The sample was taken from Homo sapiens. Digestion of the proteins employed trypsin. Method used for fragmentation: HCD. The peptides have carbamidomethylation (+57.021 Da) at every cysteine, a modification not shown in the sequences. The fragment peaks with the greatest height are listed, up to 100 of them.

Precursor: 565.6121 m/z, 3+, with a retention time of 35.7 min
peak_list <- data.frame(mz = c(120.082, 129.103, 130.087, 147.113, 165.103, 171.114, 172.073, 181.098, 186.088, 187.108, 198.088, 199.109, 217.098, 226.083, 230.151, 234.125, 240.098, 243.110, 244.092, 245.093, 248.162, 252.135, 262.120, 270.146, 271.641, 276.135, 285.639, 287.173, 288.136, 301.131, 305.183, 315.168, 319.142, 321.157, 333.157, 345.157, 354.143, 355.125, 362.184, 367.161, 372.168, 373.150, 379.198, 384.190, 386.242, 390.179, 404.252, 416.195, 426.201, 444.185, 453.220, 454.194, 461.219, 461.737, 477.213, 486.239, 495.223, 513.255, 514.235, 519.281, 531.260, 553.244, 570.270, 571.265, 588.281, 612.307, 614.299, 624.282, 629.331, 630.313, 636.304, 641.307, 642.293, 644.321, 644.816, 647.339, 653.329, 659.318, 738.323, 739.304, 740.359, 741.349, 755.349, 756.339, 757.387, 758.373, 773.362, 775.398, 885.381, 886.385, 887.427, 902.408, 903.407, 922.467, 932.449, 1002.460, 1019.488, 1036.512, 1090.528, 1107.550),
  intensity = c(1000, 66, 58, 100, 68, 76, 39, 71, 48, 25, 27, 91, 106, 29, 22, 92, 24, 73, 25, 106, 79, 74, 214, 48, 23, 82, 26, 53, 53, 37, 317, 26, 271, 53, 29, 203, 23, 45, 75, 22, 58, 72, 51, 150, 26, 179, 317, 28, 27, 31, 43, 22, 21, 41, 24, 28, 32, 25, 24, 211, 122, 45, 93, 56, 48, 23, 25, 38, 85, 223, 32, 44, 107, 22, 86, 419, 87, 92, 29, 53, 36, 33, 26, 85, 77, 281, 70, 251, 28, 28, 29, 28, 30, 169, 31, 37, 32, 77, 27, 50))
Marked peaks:
m/z 120.082: F immonium
m/z 647.339: y6
m/z 404.252: y4
m/z 305.183: y3
m/z 758.373: y7-NH3
m/z 319.142: b3
m/z 775.398: y7
m/z 630.313: y6-NH3
m/z 262.120: b2
m/z 519.281: y5
m/z 390.179: b4
m/z 922.467: y8
m/z 384.190: PTAN internal
m/z 531.260: PTANF internal
m/z 642.293: b7-NH3
m/z 245.093: b2-NH3
m/z 147.113: y1
m/z 570.270: b6-H2O
m/z 659.318: b7
m/z 234.125: a2
m/z 199.109: PT internal
m/z 653.329: y12++
m/z 644.816: y12-NH3++
m/z 756.339: b8-NH3
m/z 629.331: y6-H2O
m/z 276.135: FQ internal
m/z 248.162: y2
m/z 757.387: y7-H2O
m/z 1036.512: y9
m/z 171.114: PT-CO internal
m/z 362.184: a4
m/z 252.135: APT-H2O internal
m/z 243.110: NGA internal
m/z 373.150: b4-NH3
m/z 181.098: PT-H2O internal
m/z 773.362: b8
m/z 129.103: y1-H2O
m/z 372.168: b4-H2O
m/z 130.087: y1-NH3
m/z 287.173: y3-H2O
m/z 379.198: y7-H2O++
m/z 1107.550: y10
m/z 588.281: b6
m/z 186.088: AN internal
m/z 270.146: APT internal
m/z 641.307: b7-H2O
m/z 453.220: y8-NH3++
m/z 461.737: y8++
m/z 172.073: NG internal
m/z 301.131: b3-H2O
m/z 1019.488: y9-NH3
m/z 903.407: b9-NH3
m/z 333.157: ANF internal
m/z 1090.528: y10-NH3
m/z 315.168: y6-H2O++
m/z 386.242: y4-H2O
m/z 755.349: b8-H2O
m/z 244.092: QD internal
m/z 230.151: y2-H2O
m/z 644.321: y12-H2O++
m/z 461.219: ANFQ internal
Suggested sequence: FNGAPTANFQQDVGTK (99%)
Modified residues: none
Calculated monoisotopic mass: 1693.8060 Da
Error: +5.0 ppm
Intensity explained: 82%
Organism: Homo sapiens
Precursor neutral mass: 1693.814 Da
Order not fixed by the main ion series: F1-N2, P5-T6